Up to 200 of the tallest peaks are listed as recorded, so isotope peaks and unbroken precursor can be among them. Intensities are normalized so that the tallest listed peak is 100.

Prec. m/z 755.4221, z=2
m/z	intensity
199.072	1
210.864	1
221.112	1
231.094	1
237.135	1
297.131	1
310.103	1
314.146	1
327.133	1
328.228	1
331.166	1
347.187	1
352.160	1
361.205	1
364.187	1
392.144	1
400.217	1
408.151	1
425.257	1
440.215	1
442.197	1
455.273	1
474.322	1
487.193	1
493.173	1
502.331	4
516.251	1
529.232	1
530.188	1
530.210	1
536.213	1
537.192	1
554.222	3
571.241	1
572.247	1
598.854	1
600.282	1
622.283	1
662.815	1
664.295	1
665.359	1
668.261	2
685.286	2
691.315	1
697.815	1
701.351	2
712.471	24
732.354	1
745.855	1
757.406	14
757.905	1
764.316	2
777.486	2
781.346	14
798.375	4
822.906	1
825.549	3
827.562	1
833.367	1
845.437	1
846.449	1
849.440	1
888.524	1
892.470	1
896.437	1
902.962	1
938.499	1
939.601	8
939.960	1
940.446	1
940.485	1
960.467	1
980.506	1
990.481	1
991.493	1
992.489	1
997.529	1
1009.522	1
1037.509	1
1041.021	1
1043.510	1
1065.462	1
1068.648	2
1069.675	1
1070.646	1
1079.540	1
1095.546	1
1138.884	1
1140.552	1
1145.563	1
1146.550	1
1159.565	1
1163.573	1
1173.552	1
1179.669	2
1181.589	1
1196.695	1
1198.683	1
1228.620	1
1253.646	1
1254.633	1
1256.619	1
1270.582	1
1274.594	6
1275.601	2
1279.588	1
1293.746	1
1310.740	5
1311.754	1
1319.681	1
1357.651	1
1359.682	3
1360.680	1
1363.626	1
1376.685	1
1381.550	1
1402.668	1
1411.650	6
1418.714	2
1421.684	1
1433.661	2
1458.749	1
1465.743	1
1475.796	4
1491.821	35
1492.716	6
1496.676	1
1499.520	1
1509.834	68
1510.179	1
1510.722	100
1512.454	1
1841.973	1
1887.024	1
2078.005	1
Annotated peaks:
b3	314.146
b4	442.197
y3	502.331
b5-NH3	554.222
b5	571.241
y9++	598.854
b6-NH3	668.261
b6	685.286
y5	712.471
b7-NH3	781.346
b7	798.375
y6	825.549
y7	939.601
b9-H2O	990.481
b9-NH3	991.493
y8	1068.648
y9-NH3	1179.669
y9	1196.695
y10	1310.740
y10 iso1	1311.754
parent	1509.834
Peptide call: QANQENLPILK(hib)R
Confidence in the match: 0.90
Molecular formula: C65H112N20O21
Error: -1.0 ppm
Intensity explained: 38%
Cleavages seen: 7 of 11
Protein's organism: Mus musculus
Measured neutral mass: 1508.830 Da
Cleavage: one end was not made by the enzyme

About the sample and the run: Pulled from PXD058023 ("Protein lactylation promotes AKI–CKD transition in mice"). Sample organism: Mus musculus. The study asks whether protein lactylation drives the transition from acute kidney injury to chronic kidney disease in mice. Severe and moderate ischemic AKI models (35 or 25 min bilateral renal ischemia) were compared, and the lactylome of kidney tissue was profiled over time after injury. Sample details: material: kidney. Proteins were proteolysed with trypsin. Data were collected on timsTOF Pro. Peaks come from MaxQuant's processed lists, in which most multiply charged fragments are given as 1+.